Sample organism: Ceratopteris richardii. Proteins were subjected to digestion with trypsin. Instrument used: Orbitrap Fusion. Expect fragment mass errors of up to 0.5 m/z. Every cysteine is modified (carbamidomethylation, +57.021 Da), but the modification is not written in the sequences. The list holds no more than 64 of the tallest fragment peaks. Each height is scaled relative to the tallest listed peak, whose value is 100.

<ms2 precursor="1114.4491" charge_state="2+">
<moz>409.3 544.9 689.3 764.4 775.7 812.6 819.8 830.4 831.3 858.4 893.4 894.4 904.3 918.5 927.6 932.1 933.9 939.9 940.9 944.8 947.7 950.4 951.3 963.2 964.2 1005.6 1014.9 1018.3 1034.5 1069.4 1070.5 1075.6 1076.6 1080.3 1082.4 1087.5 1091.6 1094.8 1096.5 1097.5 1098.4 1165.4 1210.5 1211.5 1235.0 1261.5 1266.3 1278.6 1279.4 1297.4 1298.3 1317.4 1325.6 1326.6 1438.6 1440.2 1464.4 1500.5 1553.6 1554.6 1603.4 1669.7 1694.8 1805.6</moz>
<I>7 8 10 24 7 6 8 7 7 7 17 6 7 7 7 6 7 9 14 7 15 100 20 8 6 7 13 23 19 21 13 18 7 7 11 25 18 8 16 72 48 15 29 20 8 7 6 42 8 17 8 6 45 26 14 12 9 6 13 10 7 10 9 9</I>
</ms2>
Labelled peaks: 764.4 (y6); 893.4 (y7 +E); 950.4 (y8 +G); 1097.5 (y9 +F); 1210.5 (y10 +L); 1325.6 (y11 +D); 1438.6 (y12 +L); 1553.6 (y13 +D); 1018.3 (b9); 1278.6 (b11 +LF); 1694.8 (b15); 940.9 (y16-H2O 2+); 1005.6 (y17-H2O 2+); 1261.5 (b11-NH3); 1317.4 (b12-H2O); 894.4 (y7 iso1); 951.3 (y8 iso1); 1098.4 (y9 iso1); 1211.5 (y10 iso1); 1279.4 (b11 iso1); 1326.6 (y11 iso1); 1554.6 (y13 iso1)
ID: AEEDDDDLDLFGEETEEEK
Match confidence: 99%
Modified residues: none; Monoisotopic mass: 2226.8812 Da; Precursor error: +1.1 ppm; Cleavages seen: 9 of 18; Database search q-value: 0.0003; Taxon: Ceratopteris richardii